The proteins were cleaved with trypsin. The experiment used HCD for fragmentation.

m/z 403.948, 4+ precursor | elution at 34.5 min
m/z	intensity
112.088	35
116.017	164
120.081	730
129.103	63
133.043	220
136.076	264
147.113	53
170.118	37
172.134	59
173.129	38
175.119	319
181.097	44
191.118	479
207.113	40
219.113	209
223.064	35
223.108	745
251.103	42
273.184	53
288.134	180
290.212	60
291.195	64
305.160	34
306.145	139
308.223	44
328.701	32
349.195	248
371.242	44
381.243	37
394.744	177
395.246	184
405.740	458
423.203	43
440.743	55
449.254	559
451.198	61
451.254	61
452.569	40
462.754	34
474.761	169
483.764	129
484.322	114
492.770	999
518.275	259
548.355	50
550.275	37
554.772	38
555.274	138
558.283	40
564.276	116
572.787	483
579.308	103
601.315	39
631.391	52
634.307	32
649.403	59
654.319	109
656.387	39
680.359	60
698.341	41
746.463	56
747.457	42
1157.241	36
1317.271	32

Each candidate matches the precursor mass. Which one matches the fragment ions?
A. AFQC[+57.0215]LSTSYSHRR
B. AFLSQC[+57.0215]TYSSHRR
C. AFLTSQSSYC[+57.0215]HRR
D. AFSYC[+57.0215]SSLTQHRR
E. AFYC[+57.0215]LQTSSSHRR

Answer: D, AFSYC[+57.0215]SSLTQHRR.

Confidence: secure, 99%
Ion assignments: 175.119: y1 | 349.195: y5^2 | 405.740: y6^2 | 449.254: y7^2 | 492.770: y8^2 | 572.787: y9^2 | 654.319: y10^2 | 219.113: b2 | 306.145: b3 | 451.254: y3-17 | 579.308: y4-17 | 680.359: y5-17 | 440.743: y7-17^2 | 483.764: y8-18^2 | 564.276: y9-17^2 | 288.134: b3-18 | 451.198: b4-18 | 191.118: a2 | 223.108: int. SY-28 | 251.103: int. SY | 112.088: immonium R-17 | 120.081: immonium F | 133.043: immonium C(cam) | 136.076: immonium Y